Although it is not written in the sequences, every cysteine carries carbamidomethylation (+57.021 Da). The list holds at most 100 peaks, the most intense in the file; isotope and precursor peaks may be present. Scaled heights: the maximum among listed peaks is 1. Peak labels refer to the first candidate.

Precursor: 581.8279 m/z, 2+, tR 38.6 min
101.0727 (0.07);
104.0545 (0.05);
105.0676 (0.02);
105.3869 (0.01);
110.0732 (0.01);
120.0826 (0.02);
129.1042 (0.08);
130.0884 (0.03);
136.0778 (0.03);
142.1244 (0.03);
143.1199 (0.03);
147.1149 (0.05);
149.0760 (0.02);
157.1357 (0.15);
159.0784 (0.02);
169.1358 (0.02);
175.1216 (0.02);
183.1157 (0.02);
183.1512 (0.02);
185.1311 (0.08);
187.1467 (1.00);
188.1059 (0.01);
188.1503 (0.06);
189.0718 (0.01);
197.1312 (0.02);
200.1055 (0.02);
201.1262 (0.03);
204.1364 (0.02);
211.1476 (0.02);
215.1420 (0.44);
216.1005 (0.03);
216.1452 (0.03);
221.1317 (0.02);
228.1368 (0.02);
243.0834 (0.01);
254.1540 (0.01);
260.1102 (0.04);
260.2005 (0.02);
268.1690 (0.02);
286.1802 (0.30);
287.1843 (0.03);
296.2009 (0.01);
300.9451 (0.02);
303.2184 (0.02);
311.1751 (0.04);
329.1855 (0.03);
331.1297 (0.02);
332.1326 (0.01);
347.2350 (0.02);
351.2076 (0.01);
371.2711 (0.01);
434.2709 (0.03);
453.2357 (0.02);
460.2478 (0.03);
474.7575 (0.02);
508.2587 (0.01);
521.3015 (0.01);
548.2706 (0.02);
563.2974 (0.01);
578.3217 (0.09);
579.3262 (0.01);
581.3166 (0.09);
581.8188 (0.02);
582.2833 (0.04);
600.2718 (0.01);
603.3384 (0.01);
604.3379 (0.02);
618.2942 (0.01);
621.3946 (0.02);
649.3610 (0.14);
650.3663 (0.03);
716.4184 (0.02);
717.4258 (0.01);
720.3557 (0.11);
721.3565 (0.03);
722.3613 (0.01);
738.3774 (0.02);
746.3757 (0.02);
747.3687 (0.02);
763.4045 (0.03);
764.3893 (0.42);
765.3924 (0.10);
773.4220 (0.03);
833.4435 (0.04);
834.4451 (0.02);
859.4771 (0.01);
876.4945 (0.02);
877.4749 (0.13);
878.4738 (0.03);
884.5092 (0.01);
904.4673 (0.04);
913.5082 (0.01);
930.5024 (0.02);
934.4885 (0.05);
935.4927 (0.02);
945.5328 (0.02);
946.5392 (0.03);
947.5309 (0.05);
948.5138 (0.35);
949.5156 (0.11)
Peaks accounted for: 147.1149 [y1 +K]; 260.2005 [y2 +L]; 347.2350 [y3 +S]; 434.2709 [y4 +S]; 521.3015 [y5 +S]; 578.3217 [y6 +G]; 649.3610 [y7 +A]; 764.3893 [y8 +N[Deamidated]]; 877.4749 [y9 +I]; 948.5138 [y10 +A]; 474.7575 [y10++]; 215.1420 [b2 +TI]; 286.1802 [b3 +A]; 129.1042 [y1-H2O]; 130.0884 [y1-NH3]; 746.3757 [y8-H2O]; 747.3687 [y8-NH3]; 930.5024 [y10-H2O]; 197.1312 [b2-H2O]; 268.1690 [b3-H2O]; 187.1467 [a2]; 157.1357 [int IA-CO]; 183.1157 [int SL-H2O]; 185.1311 [int IA]; 201.1262 [int SL]; 216.1005 [int AGS]; 331.1297 [int N[Deamidated]AGS]; 188.1503 [a2 isotope]; 216.1452 [b2 isotope]; 287.1843 [b3 isotope]; 579.3262 [y6 isotope]; 650.3663 [y7 isotope]; 765.3924 [y8 isotope]; 878.4738 [y9 isotope]; 949.5156 [y10 isotope]
Peptide: TIAIN[Deamidated]AGSSSLK
Est. probability: 99%
Modified residues: deamidation on N5
Mass error: +14.7 ppm
Bonds covered: 10 of 11
Residues whose order the peaks leave open: T1-I2

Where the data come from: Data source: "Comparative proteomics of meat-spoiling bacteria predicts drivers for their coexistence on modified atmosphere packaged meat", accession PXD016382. Conditions of this sample: material: bacterial cells; medium: meat simulation medium; time: exponential growth phase. The proteins had been digested by trypsin. Data were collected with HCD fragmentation on Q Exactive HF-X.